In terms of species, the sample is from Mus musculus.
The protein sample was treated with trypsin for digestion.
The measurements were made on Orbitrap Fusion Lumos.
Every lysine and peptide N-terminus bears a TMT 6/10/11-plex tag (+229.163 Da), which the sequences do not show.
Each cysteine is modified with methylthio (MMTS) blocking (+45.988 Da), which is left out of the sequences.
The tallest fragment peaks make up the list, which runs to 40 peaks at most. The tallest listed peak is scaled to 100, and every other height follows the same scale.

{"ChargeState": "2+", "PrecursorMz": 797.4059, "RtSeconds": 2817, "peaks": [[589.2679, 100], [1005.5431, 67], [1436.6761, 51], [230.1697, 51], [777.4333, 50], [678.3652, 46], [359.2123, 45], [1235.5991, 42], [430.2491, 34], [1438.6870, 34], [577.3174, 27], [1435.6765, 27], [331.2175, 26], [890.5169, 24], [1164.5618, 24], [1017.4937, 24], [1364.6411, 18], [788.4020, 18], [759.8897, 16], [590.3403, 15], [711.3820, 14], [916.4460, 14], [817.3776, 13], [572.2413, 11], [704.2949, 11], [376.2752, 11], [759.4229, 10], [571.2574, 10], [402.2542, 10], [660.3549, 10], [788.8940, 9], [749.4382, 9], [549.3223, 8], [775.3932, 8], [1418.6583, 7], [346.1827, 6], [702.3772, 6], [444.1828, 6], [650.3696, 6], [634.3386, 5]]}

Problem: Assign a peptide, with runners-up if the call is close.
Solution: EAFTVIDQNRDG
Confidence in the match: 0.99

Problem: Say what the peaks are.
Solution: 230.1697 is cleaved tag | 331.2175 is a1 | 359.2123 is b1 | 402.2542 is a2 | 430.2491 is b2 | 444.1828 is y4-NH3 | 549.3223 is a3 | 571.2574 is y5-H2O | 572.2413 is y5-NH3 | 577.3174 is b3 | 589.2679 is y5 | 650.3696 is a4 | 660.3549 is b4-H2O | 678.3652 is b4 | 702.3772 is b10 2+ | 704.2949 is y6 | 749.4382 is a5 | 759.4229 is b5-H2O | 759.8897 is b11 2+ | 777.4333 is b5 | 788.4020 is precursor-H2O 2+ | 788.8940 is precursor-NH3 2+ | 817.3776 is y7 | 890.5169 is b6 | 916.4460 is y8 | 1005.5431 is b7 | 1017.4937 is y9 | 1164.5618 is y10 | 1235.5991 is y11

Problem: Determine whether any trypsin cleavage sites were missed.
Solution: 1 altogether: after R10.

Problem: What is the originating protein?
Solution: Myosin regulatory light chain 11 (Myl11, P97457), residues 32 to 43; the same sequence is also encoded elsewhere (other genes: 1).

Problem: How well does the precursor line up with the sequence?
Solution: -1.6 ppm, based on a calculated m/z of 797.4071.

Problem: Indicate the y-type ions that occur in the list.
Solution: y5, y6, y7, y8, y9, y10 and y11.